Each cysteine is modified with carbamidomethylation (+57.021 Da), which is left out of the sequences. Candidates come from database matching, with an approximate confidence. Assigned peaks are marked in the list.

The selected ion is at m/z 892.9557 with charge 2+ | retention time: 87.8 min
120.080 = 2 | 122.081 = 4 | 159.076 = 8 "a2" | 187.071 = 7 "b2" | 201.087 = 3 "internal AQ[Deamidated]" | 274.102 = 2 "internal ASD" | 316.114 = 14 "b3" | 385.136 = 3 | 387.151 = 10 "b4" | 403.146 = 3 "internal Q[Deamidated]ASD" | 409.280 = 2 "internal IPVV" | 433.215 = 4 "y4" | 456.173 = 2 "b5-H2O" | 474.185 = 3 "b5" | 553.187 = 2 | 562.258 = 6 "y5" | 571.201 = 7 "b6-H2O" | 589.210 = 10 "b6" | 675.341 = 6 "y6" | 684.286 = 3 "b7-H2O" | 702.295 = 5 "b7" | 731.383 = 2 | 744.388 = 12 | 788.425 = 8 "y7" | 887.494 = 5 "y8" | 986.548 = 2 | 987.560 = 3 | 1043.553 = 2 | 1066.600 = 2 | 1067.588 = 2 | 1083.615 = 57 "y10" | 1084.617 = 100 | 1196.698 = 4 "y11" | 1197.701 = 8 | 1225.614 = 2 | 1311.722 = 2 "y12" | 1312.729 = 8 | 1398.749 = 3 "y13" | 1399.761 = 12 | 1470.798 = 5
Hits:
* DAQ[Deamidated]ASDIPVVLIENSGR | very strong, 99%
Elemental formula: C75H125N21O29
Calculated mass: 1783.8952 Da
Intensity explained: 50%
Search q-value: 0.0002
From protein: Translocase of chloroplast 34 (TOC34, Q41009)
Protein positions: 198-214
Precursor neutral mass: 1783.897 Da
Order not shown by the fragments: D1-A2, P8-V9, N14-R17

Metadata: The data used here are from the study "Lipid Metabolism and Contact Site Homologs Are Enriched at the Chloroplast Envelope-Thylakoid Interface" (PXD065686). The sample material stems from Lathyrus oleraceus. The digest was prepared with trypsin. Measurements were performed with Orbitrap Eclipse as the instrument.